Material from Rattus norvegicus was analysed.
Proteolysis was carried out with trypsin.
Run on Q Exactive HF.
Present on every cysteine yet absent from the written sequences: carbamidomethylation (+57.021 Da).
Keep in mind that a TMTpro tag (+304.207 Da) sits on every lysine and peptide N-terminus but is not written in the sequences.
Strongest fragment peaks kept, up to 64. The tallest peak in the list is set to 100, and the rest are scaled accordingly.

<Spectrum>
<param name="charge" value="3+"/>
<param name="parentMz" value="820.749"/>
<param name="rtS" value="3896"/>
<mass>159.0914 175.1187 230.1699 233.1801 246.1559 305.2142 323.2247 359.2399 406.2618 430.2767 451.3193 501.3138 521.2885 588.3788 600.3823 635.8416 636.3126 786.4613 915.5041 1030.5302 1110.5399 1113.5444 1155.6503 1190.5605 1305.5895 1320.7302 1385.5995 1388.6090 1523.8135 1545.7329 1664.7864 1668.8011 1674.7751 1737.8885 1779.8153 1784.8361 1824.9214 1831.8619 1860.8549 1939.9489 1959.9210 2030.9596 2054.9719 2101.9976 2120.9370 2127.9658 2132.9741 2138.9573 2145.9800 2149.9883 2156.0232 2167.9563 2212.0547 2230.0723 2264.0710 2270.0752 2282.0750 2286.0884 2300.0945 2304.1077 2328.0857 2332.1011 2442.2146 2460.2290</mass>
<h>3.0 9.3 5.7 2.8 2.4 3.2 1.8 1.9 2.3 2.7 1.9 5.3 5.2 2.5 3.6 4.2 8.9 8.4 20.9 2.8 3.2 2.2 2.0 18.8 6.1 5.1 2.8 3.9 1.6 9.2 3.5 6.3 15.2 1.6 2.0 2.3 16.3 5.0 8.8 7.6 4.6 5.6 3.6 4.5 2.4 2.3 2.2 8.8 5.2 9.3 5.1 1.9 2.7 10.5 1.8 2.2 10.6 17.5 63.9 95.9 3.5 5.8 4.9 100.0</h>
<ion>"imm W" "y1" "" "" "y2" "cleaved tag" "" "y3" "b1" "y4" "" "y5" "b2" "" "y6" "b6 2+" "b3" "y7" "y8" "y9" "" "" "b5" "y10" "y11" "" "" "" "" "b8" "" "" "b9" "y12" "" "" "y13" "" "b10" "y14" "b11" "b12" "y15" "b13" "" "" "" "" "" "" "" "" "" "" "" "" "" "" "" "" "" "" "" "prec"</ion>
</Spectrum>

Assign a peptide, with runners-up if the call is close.
TDDSKDCDEWVAAIAR
Match confidence: 0.99

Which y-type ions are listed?
y1, y2, y3, y4, y5, y6, y7, y8, y9, y10, y11, y12, y13, y14 and y15.

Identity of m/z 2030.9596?
The peak at m/z 2030.9596 is the ion b12, which here means the first 12 residues (TDDSKDCDEWVA), charge 1+.